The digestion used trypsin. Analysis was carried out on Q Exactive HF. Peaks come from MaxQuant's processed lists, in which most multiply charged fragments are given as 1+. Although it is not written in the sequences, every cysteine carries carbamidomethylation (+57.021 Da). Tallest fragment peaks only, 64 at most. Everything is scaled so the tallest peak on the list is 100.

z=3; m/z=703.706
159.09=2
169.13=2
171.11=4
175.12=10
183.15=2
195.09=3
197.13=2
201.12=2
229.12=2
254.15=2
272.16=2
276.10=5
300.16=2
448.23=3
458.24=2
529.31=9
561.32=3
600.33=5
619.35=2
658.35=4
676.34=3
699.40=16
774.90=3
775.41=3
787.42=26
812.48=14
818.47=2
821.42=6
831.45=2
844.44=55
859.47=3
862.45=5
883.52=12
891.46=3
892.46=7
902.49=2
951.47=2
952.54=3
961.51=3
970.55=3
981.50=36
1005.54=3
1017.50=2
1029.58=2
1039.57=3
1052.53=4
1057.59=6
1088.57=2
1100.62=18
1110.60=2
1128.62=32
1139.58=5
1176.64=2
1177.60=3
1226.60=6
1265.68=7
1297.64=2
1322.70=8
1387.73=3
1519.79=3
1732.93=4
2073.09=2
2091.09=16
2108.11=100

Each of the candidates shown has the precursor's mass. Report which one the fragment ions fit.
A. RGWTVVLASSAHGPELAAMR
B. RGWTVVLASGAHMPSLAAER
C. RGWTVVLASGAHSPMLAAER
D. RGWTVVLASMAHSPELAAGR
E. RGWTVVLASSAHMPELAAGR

Option A: RGWTVVLASSAHGPELAAMR. Totals of matched b and y ions: 23 for A, 9 for B, 11 for C, 9 for D and 15 for E.

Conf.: 0.99
Matched peaks: y(8) 844.44, y(9) 981.50, b(11) 1128.62, y(7) 787.42, a(11) 1100.62, b(6) 699.40, b(7) 812.48, b(8) 883.52, y(1) 175.12, b(13) 1322.70, b(12) 1265.68, b(10) 1057.59, y(12) 1226.60, y(11) 1139.58, b(5) 600.33, y(10) 1052.53, b(17) 1732.93, y(5) 561.32, int. HG 195.09, b(10)-H2O 1039.57, b(9) 970.55, b(9)-H2O 952.54, b(15)++ isotope 775.41, b(15)++ 774.90, y(4) 448.23, imm(W) 159.09, b(18)++ 902.49, b(11)-H2O 1110.60, int. TV 201.12, int. LAS-H2O 254.15, y(13) 1297.64, b(16)++ 831.45, int. LAS 272.16